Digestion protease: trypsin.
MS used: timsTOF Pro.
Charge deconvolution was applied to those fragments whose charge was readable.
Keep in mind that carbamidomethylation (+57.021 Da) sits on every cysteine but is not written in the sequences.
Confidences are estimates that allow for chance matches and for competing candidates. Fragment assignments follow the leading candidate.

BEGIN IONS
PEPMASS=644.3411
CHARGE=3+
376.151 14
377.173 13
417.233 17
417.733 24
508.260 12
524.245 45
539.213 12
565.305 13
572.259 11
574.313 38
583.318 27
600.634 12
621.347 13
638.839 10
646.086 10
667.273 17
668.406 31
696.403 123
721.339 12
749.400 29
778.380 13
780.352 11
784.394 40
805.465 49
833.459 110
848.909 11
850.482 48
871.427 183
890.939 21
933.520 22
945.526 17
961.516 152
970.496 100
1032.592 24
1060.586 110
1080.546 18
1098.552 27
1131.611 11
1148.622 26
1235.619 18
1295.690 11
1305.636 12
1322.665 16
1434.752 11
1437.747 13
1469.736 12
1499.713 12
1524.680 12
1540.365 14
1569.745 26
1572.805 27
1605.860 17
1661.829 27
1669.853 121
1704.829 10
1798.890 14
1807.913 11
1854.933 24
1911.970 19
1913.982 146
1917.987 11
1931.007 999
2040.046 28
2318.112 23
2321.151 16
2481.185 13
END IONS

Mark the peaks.
377.173 -> y_3+ +SDR, 524.245 -> y_4+ +F, 784.394 -> y_6+ +FL, 871.427 -> y_7+ +S, 970.496 -> y_8+ +V, 1098.552 -> y_9+ +Q, 1235.619 -> y_10+ +H, 1661.829 -> y_14+, 583.318 -> b_5+, 696.403 -> b_6+ +L, 833.459 -> b_7+ +H, 417.233 -> b_7++, 961.516 -> b_8+ +Q, 1060.586 -> b_9+ +V, 574.313 -> b_10++ +S, 1080.546 -> y_9-H2O+, 565.305 -> b_5-H2O+, 638.839 -> b_11-H2O++, 668.406 -> a_6+, 805.465 -> a_7+, 933.520 -> a_8+, 1032.592 -> a_9+, 1931.007 -> precursor+

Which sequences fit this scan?
LRPESLHQVSFLFSDR
Match probability: 99%